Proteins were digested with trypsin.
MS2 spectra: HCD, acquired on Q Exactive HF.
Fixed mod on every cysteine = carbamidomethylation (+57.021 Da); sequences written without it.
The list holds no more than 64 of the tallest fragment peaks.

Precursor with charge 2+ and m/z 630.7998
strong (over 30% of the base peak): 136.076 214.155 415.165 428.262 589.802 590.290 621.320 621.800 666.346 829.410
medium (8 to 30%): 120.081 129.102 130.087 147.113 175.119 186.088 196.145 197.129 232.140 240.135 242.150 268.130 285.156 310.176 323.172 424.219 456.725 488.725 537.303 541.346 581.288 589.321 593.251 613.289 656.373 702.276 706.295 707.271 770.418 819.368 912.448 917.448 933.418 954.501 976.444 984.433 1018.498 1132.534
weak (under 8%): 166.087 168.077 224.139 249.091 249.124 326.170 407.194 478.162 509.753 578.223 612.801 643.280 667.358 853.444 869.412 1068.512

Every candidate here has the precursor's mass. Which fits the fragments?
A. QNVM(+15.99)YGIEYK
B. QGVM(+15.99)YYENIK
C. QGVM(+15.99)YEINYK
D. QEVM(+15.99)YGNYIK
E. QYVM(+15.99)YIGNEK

QGVM(+15.99)YEINYK (C).

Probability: 0.99
Peaks accounted for:
129.102  y1-H2O
130.087  y1-NH3
136.076  immonium Y
147.113  y1
168.077  b2-H2O
186.088  b2
268.130  b3-NH3
285.156  b3
310.176  y2
407.194  y3-NH3
415.165  b4-NH3
424.219  y3
456.725  y7-CH4SO²⁺
488.725  y7²⁺
537.303  y4
578.223  b5-NH3
621.800  parent-H2O²⁺
666.346  y5
707.271  b6-NH3
819.368  b7-H2O
829.410  y6
912.448  y7-CH4SO
933.418  b8-H2O
976.444  y7
1132.534  y9
Likely co-fragmented peptide: QITM(+15.99)NDLPVGR, 2+, precursor 630.32. Ions: y1 175.119, y2 232.140, b2 242.150, y4 428.262, y5 541.346, y6 656.373, y7 770.418, y8 917.448, y9 1018.498